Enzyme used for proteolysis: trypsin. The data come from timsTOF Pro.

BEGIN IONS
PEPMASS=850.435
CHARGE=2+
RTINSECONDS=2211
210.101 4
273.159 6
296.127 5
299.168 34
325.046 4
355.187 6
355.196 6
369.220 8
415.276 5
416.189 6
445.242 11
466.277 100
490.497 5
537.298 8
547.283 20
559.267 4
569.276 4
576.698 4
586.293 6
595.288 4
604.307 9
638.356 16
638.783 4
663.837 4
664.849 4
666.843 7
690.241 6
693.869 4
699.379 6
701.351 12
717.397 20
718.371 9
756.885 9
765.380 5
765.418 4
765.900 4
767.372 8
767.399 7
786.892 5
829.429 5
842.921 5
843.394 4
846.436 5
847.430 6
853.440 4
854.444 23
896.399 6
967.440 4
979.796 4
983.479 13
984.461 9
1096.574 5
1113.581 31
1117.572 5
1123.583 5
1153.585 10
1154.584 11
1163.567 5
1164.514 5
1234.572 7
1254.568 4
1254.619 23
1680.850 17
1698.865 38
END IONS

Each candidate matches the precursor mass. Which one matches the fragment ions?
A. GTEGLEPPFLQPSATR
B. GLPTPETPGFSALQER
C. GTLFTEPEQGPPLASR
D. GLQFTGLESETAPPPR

The peptide is GLQFTGLESETAPPPR (D).

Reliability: 99%
Fragment matches:
| m/z | ion |
|---|---|
| 369.220 | y3 |
| 466.277 | y4 |
| 638.356 | y6 |
| 767.399 | y7 |
| 854.444 | y8 |
| 983.479 | y9 |
| 1096.574 | y10 |
| 1153.585 | y11 |
| 1254.619 | y12 |
| 701.351 | y13²⁺ |
| 765.380 | y14²⁺ |
| 299.168 | b3 |
| 547.283 | b5 |
| 604.307 | b6 |
| 717.397 | b7 |
| 846.436 | b8 |
| 1163.567 | b11 |
| 1234.572 | b12 |
| 756.885 | y14-NH3²⁺ |
| 586.293 | b6-H2O |
| 699.379 | b7-H2O |
| 1154.584 | y11 M+1 |